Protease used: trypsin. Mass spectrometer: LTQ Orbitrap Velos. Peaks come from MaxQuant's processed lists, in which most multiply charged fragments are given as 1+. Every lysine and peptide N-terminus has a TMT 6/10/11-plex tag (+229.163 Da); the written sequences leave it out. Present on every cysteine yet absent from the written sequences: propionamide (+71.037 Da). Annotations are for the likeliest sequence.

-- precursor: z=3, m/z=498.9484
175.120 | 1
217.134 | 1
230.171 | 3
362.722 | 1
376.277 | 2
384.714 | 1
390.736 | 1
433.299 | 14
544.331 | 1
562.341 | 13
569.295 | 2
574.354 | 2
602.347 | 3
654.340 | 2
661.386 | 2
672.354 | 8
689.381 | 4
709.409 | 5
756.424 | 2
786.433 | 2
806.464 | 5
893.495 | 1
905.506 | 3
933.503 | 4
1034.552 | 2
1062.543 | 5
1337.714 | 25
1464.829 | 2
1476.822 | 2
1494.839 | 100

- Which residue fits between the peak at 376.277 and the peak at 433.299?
  The spacing of 57.022 matches glycine (G), whose residue mass is 57.021.

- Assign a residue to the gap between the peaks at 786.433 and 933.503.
  Observed 147.070, residue mass 147.068, matched to phenylalanine (F).

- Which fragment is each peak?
  376.28 = y1 +K, 433.30 = y2 +G, 562.34 = y3 +E, 709.41 = y4 +F, 806.46 = y5 +P, 893.50 = y6 +S, 602.35 = b3 +RSE, 689.38 = b4 +S, 786.43 = b5 +P, 933.50 = b6 +F, 1062.54 = b7 +E, 544.33 = y3-H2O, 672.35 = b4-NH3, 384.71 = b5-H2O++, 574.35 = a3, 661.39 = a4, 905.51 = a6, 1034.55 = a7, 1494.84 = p, 230.17 = cleaved tag

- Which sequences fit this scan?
  #1 RSESPFEGK - 99%

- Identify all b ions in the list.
  b3, b4, b5, b6 and b7.

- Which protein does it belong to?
  Microtubule-associated protein 1B (Map1b, P14873), residues 1419 to 1427.